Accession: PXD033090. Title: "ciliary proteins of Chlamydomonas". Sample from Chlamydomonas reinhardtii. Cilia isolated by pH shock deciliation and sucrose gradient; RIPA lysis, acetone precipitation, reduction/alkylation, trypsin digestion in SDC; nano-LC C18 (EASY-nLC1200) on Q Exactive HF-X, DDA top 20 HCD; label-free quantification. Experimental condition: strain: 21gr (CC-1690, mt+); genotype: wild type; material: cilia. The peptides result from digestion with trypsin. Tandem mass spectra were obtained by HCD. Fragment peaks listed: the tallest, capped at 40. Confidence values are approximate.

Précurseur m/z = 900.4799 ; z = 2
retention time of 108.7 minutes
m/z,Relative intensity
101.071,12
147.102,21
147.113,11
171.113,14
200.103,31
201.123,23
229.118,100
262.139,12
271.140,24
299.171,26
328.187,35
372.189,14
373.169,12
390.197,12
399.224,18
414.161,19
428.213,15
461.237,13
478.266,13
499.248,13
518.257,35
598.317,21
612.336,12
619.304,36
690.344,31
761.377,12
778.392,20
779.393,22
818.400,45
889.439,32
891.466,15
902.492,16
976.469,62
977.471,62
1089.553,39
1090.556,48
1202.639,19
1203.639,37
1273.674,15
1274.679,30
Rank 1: VEVAQALLSAGAATGAQDK (very strong, 99%)
Modified residues: none
Taxon: Chlamydomonas reinhardtii
Order taken from the database: V1-E2
Ion assignments: 147.113: y1 +K; 262.139: y2 +D; 390.197: y3 +Q; 461.237: y4 +A; 518.257: y5 +G; 619.304: y6 +T; 690.344: y7 +A; 761.377: y8 +A; 818.400: y9 +G; 889.439: y10 +A; 976.469: y11 +S; 1089.553: y12 +L; 1202.639: y13 +L; 1273.674: y14 +A; 229.118: b2 +VE; 328.187: b3 +V; 399.224: b4 +A; 598.317: b6 +QA; 372.189: y3-18; 373.169: y3-17; 201.123: a2; 891.466: prec-18(2+); 171.113: internal VA; 200.103: internal AQ; 271.140: internal AQA; 299.171: internal VAQ; 428.213: internal EVAQ; 101.071: Q immonium; 977.471: y11 isotope; 1090.556: y12 isotope